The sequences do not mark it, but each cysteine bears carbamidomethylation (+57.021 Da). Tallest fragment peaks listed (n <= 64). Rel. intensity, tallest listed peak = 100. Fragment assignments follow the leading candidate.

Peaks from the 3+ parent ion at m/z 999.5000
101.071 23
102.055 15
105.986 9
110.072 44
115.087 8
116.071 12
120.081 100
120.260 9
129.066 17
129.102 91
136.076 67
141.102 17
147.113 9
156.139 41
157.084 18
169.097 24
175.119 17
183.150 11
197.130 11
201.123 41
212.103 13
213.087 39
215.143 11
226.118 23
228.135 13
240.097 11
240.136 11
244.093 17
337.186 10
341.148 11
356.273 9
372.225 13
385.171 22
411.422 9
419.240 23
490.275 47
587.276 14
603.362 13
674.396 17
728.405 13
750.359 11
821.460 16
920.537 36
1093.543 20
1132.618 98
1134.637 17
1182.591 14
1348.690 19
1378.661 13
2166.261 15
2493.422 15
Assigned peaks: 175.12 = y1 +R | 419.24 = y3 +PF | 490.28 = y4 +A | 603.36 = y5 +I | 674.40 = y6 +A | 821.46 = y7 +F | 920.54 = y8 +V | 1132.62 = y10 +PD | 1348.69 = y12 +SE | 1093.54 = b9 | 226.12 = b2-NH3 | 385.17 = internal-PATD | 101.07 = Imm-Q | 102.06 = Imm-E | 120.08 = Imm-F
Possible peptides:
1) KNQFQAFTQPATDGLSEPDVFAIAPFR isolated at M+1 0.80
2) something unlisted 0.20
Precursor neutral mass: 2995.478 Da (M+1 peak)

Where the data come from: The sample was taken from Homo sapiens. Sample details: material: peripheral blood mononuclear cells; treatment: untreated control; extract: cytoplasmic proteins; method: LC-MS/MS, Q Exactive. Proteolysis: trypsin. Dissociation method: HCD.